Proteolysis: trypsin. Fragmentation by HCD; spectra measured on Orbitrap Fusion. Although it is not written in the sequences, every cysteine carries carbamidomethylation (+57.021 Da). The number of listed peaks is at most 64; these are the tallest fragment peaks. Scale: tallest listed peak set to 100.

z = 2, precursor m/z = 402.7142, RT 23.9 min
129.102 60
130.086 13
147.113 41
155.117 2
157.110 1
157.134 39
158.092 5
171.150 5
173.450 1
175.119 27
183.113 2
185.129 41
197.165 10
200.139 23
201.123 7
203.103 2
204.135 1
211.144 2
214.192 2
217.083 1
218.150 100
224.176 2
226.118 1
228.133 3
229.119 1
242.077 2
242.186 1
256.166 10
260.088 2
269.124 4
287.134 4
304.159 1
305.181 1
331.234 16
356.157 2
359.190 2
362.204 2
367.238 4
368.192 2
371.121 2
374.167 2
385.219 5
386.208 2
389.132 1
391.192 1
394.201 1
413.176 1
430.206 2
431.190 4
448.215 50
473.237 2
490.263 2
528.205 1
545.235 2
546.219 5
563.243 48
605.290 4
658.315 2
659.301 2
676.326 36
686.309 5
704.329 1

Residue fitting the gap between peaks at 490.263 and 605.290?
The observed gap, 115.027, agrees with the residue mass of aspartate (D), 115.027.

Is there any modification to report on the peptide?
None.

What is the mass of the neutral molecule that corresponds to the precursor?
Result 803.414 Da; calc: (m/z − 1.00728) × 2.

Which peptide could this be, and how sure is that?
KADSQQK
How sure: 0.90

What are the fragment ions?
129.102 y1-H2O
130.086 y1-NH3
147.113 y1
183.113 b2-NH3
200.139 b2
385.219 y3-H2O
386.208 y3-NH3
394.201 precursor-NH3²⁺
473.237 y4-NH3
490.263 y4
605.290 y5
658.315 b6
659.301 y6-NH3
676.326 y6

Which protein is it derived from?
Cytoplasmic dynein 2 heavy chain 1 (DYNC2H1, Q8NCM8), residues 3603 to 3609.

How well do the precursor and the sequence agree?
Theory gives m/z 402.7141; the error is then +0.1 ppm.